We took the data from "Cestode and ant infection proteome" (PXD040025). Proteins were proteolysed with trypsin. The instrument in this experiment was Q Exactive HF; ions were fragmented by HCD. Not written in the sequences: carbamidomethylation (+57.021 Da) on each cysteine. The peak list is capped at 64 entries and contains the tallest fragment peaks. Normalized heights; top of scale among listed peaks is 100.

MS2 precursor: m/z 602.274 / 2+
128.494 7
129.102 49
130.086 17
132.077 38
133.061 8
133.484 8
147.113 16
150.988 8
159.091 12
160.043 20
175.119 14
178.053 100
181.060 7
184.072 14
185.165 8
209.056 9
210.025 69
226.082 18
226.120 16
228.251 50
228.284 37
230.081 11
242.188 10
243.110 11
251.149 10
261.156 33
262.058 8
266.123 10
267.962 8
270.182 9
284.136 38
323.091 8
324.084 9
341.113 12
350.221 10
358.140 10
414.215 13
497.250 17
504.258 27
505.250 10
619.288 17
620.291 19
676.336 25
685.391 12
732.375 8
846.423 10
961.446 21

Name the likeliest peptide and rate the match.
NQDNLDGWNK, probability 99%

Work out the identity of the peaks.
- 129.102: y1-H2O
- 130.086: y1-NH3
- 147.113: y1
- 159.091: Imm-W
- 226.082: b2-NH3
- 243.110: b2
- 261.156: y2
- 341.113: b3-NH3
- 358.140: b3
- 504.258: y4
- 619.288: y5
- 732.375: y6
- 846.423: y7
- 961.446: y8

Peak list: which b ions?
b2 and b3.

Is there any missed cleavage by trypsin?
No missed sites.

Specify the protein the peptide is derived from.
UMP-CMP kinase (LOC112468598, A0A6J1RFS4, Temnothorax curvispinosus), residues 114 to 123.

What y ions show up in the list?
y1, y2, y4, y5, y6, y7 and y8.